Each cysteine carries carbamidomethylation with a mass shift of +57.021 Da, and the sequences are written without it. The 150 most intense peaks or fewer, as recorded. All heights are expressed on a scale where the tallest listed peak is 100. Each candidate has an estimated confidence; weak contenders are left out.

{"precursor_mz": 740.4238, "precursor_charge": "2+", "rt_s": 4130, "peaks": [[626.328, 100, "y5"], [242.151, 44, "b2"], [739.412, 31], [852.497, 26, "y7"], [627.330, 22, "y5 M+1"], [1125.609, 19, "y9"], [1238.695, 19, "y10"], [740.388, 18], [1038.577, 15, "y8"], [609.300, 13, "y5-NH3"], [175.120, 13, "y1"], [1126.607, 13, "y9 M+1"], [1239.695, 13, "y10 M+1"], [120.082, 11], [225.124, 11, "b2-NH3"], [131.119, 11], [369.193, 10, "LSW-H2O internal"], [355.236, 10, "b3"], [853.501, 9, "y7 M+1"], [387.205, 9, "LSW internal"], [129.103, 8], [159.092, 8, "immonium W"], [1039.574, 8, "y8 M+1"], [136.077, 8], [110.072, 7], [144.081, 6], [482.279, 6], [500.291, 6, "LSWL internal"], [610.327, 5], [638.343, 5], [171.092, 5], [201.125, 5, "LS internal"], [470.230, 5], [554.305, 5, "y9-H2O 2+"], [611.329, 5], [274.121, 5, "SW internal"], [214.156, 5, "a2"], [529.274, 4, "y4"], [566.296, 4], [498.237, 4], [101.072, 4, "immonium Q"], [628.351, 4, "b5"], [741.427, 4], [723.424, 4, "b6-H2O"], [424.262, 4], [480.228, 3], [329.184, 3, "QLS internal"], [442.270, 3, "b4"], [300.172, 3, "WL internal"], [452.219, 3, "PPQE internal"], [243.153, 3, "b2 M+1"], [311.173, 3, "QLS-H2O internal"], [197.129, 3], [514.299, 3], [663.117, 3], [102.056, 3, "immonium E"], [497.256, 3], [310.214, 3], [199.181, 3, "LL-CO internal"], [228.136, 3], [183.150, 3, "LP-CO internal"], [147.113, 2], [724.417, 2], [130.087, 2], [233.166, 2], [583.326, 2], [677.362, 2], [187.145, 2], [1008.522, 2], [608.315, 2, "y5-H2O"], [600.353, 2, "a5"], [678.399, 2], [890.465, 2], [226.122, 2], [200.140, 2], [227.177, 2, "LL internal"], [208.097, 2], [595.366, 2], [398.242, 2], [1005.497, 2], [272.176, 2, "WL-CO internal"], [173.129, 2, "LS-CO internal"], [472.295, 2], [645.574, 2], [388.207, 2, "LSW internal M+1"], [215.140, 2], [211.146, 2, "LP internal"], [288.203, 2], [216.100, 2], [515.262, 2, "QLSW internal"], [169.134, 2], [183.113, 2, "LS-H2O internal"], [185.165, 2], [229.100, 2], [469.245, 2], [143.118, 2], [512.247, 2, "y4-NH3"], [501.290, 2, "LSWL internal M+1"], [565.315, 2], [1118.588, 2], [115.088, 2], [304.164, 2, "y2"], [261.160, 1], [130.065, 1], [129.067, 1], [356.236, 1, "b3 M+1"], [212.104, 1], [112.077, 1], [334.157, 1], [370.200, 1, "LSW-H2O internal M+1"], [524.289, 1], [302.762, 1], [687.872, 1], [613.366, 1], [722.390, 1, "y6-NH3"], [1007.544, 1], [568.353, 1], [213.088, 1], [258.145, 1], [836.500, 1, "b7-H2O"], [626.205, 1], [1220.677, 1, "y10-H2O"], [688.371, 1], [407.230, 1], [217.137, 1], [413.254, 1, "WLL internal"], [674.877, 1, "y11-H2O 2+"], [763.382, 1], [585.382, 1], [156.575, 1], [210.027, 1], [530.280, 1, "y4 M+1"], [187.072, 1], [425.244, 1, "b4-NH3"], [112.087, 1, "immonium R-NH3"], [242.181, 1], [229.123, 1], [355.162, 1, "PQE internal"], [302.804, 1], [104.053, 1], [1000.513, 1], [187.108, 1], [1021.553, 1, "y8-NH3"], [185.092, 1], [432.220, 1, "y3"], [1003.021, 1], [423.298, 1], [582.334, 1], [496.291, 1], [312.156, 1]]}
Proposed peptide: IQLSWLLPPQER
Certainty: firm, 99%
PTMs: none
Formula: C69H110N18O18
Explained intensity: 64%
Bond coverage: 9 of 11
Measured neutral mass: 1478.833 Da

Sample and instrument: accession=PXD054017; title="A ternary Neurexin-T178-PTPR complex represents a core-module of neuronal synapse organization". The study covers Mus musculus and Rattus norvegicus. Enzyme: trypsin. The experiment used HCD for fragmentation.